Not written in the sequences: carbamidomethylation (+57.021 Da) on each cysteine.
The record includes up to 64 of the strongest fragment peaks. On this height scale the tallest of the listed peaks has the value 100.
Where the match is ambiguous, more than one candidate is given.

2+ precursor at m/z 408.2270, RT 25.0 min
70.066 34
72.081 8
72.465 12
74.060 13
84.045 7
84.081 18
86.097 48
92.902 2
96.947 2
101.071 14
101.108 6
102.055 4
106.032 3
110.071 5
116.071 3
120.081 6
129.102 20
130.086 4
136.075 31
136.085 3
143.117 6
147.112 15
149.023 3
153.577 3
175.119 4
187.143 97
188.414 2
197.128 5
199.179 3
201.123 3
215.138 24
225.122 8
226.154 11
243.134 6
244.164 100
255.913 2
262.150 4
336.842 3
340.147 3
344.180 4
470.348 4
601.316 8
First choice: TLELDPK
Match confidence: 98%
Molecular formula: C36H62N8O13
Calculated monoisotopic mass: 814.4436 Da
Precursor mass error: -5.1 ppm
Matched intensity: 77%
Organism: Nitrospira moscoviensis
Observed mass: 814.439 Da
Order not shown by the fragments: T1-L2, L4-D5
Assignments:
- 70.07: Imm-P
- 74.06: a1
- 84.05: Imm-E-H2O
- 84.08: Imm-K-NH3
- 86.10: Imm-L/I
- 101.11: Imm-K
- 102.06: Imm-E
- 129.10: y1-H2O
- 130.09: y1-NH3
- 147.11: y1
- 187.14: a2
- 197.13: b2-H2O
- 215.14: b2
- 225.12: int LE-H2O
- 226.15: y2-H2O
- 243.13: int LE
- 244.16: y2
- 344.18: b3
- 601.32: y5

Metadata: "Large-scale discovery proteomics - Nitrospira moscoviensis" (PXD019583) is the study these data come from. In terms of species, the sample is from Nitrospira moscoviensis. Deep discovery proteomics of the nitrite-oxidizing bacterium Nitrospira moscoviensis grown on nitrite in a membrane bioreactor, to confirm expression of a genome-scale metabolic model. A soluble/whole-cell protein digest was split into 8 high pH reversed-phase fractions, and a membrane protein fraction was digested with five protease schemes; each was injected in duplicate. Sample details: run type: fraction series; strain: M-1; genome: NZ_CP011801.1; material: cells; medium: NOB mineral salts medium with nitrite; setting: membrane bioreactor, steady state; extract: soluble protein fraction, high pH reversed-phase fractionated; fraction: high pH fraction 8. Digest: trypsin. What were the spectra measured on? Q Exactive.